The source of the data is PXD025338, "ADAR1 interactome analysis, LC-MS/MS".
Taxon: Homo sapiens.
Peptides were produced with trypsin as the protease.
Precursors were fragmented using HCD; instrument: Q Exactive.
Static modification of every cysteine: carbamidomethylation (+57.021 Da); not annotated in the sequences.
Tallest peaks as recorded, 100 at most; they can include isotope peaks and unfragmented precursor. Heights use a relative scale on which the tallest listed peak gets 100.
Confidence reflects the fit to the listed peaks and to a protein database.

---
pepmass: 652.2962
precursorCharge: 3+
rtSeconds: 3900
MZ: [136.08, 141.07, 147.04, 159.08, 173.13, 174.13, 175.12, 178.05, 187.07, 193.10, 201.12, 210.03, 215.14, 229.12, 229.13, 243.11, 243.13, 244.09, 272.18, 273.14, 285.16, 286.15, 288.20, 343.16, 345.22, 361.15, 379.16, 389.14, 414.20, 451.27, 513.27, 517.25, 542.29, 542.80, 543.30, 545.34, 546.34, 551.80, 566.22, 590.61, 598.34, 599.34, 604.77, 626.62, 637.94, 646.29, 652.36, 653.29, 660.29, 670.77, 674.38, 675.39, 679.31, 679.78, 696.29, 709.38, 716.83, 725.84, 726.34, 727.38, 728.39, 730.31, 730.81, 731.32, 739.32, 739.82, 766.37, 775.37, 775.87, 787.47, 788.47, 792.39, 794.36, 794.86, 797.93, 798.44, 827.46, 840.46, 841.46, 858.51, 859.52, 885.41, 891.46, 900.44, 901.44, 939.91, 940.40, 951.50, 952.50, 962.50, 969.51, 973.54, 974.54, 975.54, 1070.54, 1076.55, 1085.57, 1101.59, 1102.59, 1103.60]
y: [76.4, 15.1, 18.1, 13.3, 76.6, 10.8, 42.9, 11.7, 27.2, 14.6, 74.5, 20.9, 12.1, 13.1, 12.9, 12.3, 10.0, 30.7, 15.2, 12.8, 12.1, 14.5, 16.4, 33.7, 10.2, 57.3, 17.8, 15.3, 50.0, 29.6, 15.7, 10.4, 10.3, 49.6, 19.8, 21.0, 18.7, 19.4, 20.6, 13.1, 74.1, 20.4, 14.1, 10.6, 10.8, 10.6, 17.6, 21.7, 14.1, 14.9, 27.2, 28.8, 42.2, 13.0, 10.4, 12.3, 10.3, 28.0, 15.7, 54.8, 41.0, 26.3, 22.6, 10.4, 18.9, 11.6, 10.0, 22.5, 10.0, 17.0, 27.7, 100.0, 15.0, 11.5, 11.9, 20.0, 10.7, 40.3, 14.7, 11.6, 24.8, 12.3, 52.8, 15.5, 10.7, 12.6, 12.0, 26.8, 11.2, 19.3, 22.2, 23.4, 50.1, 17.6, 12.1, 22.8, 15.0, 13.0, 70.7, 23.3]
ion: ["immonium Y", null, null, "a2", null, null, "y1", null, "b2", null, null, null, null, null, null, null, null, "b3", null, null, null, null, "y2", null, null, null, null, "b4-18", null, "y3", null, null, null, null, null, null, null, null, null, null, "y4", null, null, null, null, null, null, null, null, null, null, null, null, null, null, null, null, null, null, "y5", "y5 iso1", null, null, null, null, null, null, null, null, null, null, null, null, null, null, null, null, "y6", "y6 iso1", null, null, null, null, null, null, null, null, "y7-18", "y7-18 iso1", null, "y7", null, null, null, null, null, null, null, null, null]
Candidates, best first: {"ADGYVLEGKELEFYLR with an iron(III) ion in place of three protons (+52.911 Da); the site is not settled": "probable"}
Protein match: Small ribosomal subunit protein eS8 (RPS8, P62241)
Neutral mass: 1953.867 Da